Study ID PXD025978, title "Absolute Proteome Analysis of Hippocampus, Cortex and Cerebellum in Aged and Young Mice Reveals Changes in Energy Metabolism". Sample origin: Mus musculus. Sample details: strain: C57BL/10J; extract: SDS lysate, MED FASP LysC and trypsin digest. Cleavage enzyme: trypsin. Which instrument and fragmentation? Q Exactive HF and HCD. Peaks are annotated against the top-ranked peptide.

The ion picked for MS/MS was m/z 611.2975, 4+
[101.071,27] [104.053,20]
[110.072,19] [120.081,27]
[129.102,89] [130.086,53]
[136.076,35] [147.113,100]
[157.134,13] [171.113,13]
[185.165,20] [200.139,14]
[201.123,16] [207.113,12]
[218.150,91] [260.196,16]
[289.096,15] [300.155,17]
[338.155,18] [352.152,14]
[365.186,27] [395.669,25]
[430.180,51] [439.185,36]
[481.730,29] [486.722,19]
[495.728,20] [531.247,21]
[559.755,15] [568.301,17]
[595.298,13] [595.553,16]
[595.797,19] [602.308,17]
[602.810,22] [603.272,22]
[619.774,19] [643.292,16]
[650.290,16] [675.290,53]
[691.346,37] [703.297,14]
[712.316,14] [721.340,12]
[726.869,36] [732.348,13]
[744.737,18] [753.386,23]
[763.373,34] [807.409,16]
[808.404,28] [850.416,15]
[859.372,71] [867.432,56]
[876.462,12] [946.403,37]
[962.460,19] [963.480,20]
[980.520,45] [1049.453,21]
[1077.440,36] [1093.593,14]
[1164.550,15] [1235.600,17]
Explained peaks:
  147.113 y1
  218.150 y2
  753.386 y6
  867.432 y7
  980.520 y8
  1093.593 y9
  691.346 y12 2+
  726.869 y13 2+
  703.297 b5
  352.152 b5 2+
  395.669 b6 2+
  439.185 b7 2+
  495.728 b8 2+
  531.247 b9 2+
  559.755 b10 2+
  675.290 b12 2+
  129.102 y1-H2O
  130.086 y1-NH3
  200.139 y2-H2O
  201.123 y2-NH3
  963.480 y8-NH3
  430.180 b7-H2O 2+
  486.722 b8-H2O 2+
  595.298 precursor-CH4SO 4+
  289.096 int(GCQ)
  101.071 immonium Q
  104.053 immonium M
  110.072 immonium H
  120.081 immonium F
  136.076 immonium Y
  595.553 precursor-CH4SO 4+ isotope
Best match: M(+15.99)FDRHSSLAGCQIINYRTDAK
Confidence: very high, 99%
Calculated mass: 2441.1580 Da
Error: +1.2 ppm
Share of listed intensity explained: 60%
Bond coverage: 12 of 20
Measured neutral mass: 2441.161 Da